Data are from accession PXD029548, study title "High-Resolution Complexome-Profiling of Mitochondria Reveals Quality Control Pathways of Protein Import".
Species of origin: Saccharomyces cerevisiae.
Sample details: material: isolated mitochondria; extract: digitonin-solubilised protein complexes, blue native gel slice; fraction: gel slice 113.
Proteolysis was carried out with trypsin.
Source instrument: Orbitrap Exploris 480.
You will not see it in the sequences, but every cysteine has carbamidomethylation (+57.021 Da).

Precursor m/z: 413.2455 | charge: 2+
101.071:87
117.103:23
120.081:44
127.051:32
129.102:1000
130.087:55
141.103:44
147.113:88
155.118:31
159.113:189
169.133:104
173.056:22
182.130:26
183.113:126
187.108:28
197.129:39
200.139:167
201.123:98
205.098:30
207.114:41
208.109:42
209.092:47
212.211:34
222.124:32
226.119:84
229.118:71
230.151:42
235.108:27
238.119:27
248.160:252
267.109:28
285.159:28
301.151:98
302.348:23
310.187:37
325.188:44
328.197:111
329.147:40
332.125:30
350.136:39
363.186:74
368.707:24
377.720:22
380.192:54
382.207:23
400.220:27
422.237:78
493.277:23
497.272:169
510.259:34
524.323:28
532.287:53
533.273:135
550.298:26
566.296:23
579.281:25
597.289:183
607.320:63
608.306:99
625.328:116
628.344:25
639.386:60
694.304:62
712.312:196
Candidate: SVEHLLK [80%]; alternatively anything else [20%]
Peak assignments:
- 129.102: y1-H2O
- 130.087: y1-NH3
- 147.113: y1
- 159.113: a2
- 187.108: b2
- 566.296: b5
- 639.386: y5
Further peaks fit a co-eluting peptide: LDSFDTK (2+), giving b2 229.118, y2 248.160, y3 363.186, y4 510.259, y5 597.289, y6 712.312